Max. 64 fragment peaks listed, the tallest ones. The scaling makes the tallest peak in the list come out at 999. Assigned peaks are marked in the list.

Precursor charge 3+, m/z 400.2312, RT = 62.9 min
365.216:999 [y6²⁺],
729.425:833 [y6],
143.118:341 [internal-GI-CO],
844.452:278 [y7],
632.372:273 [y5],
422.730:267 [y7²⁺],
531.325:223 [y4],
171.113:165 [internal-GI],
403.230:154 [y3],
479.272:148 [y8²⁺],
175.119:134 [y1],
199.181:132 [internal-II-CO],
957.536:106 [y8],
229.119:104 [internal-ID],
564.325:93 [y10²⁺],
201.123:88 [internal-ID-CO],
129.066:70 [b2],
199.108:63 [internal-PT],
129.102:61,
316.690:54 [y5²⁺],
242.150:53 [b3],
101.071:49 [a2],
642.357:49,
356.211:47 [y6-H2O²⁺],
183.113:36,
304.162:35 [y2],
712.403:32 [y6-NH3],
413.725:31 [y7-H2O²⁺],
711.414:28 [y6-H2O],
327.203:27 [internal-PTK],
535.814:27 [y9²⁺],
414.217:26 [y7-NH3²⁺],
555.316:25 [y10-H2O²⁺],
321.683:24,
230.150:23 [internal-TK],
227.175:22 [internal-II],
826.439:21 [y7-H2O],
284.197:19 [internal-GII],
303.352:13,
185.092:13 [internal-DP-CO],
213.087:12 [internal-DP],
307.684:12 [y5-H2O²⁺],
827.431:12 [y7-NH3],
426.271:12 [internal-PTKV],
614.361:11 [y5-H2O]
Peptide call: AGIIDPTKVER (confidence 0.99)
Chemical formula: C52H91N15O17 | Precursor mass error: +0.0 ppm | Share of listed intensity explained: 97% | Bond coverage: 10 of 10 | Source protein: Chaperonin GroEL (groEL, B9L698) | Measured neutral mass: 1197.672 Da | Residues the ladder does not order: none

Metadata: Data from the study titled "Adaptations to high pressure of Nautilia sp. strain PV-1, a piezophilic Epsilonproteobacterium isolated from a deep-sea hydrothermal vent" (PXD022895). The sample comes from Nautilia sp. PV-1. Sample conditions: strain: PV-1; material: cells; genome: NZ_CP026530. Digestion: trypsin. The instrument used was Q Exactive HF.